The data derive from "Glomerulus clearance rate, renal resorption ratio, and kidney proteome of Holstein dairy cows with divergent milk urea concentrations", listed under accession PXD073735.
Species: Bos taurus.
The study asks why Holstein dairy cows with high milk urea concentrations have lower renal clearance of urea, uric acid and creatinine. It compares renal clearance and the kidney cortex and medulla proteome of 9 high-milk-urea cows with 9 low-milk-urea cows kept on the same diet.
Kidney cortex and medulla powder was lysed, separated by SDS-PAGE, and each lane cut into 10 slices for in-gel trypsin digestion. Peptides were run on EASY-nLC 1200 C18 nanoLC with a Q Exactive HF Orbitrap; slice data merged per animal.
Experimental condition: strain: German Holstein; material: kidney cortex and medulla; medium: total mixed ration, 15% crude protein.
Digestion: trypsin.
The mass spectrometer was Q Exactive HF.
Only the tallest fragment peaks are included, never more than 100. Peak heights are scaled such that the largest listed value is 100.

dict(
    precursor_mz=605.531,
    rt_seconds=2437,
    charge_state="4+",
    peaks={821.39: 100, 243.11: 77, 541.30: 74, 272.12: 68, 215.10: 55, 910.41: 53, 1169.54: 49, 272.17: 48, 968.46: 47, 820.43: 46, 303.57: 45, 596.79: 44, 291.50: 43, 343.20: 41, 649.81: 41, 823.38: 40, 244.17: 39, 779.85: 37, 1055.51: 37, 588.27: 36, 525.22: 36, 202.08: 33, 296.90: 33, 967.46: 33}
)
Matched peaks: 821.39 y7+ | 968.46 y8+ | 1055.51 y9+ | 1169.54 y10+ | 779.85 y13++ | 823.38 y14++ | 910.41 y16++ | 215.10 b2+ | 272.12 b3+ | 202.08 internal SN | 243.11 internal QN
Peptide matches:
  VDGVTQSSSNFQNSFTDQDSKK [strong, 90%]
Molecular formula: C100H155N29O41
Theoretical neutral mass: 2418.0935 Da
Cleavages seen: 9 of 21
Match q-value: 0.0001